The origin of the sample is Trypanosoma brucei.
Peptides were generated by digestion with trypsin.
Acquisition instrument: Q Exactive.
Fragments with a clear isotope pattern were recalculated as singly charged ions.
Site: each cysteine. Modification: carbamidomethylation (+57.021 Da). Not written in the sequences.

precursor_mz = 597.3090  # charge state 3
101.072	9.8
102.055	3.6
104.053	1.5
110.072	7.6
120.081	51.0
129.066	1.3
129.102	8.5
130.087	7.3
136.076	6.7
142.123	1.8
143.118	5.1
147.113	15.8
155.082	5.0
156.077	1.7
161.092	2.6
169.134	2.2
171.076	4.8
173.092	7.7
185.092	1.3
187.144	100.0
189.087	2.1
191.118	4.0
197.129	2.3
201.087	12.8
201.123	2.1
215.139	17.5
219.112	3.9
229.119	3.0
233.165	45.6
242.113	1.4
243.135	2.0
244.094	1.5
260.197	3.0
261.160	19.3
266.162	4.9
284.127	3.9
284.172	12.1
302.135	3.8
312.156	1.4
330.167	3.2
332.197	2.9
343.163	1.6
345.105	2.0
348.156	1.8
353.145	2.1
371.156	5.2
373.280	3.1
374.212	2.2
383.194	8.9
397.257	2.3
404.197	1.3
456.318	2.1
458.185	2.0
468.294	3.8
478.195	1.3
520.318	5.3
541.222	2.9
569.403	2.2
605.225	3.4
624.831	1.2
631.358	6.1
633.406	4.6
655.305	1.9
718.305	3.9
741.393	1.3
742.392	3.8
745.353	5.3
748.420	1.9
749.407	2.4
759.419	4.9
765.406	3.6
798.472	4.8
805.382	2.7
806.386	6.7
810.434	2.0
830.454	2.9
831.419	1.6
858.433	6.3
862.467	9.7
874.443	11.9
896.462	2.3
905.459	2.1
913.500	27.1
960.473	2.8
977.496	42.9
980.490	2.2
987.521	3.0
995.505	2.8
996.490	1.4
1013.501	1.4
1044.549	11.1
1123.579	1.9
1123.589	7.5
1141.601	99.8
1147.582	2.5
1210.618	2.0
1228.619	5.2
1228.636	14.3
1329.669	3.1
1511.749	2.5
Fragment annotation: [(147.113, "y1 +K"), (284.172, "y2 +H"), (397.257, "y3 +I"), (468.294, "y4 +A"), (631.358, "y5 +Y"), (759.419, "y6 +Q"), (874.443, "y7 +D"), (987.521, "y8 +L"), (1044.549, "y9 +G"), (1141.601, "y10 +P"), (1228.636, "y11 +S"), (1329.669, "y12 +T"), (261.160, "b2 +LF"), (332.197, "b3 +A"), (129.102, "y1-H2O"), (130.087, "y1-NH3"), (266.162, "y2-H2O"), (742.392, "y6-NH3"), (1123.589, "y10-H2O"), (1210.618, "y11-H2O"), (1511.749, "y14-H2O"), (1013.501, "b10-H2O"), (233.165, "a2"), (155.082, "int. PG"), (161.092, "int. TS-CO"), (171.076, "int. TS-H2O"), (173.092, "int. AE-CO"), (185.092, "int. SP"), (189.087, "int. TS"), (191.118, "int. FA-CO"), (201.087, "int. AE"), (201.123, "int. LD-CO"), (219.112, "int. FA"), (229.119, "int. LD"), (242.113, "int. SPG"), (244.094, "int. DQ"), (284.127, "int. AET-H2O"), (302.135, "int. AET"), (343.163, "int. TSPG"), (348.156, "int. FAE"), (383.194, "int. PGLD"), (478.195, "int. DQYA"), (101.072, "imm Q"), (102.055, "imm E"), (110.072, "imm H"), (120.081, "imm F"), (136.076, "imm Y")]
Assignment: LFAETSPGLDQYAIHK
P(correct): 0.99
Chemical formula: C82H124N20O25
Theoretical neutral mass: 1788.9046 Da
Precursor error: +0.3 ppm
Protein: CCT-theta (Tb10.6k15.2330, Q38AE5)
Organism: Trypanosoma brucei
Order taken from the database: L1-F2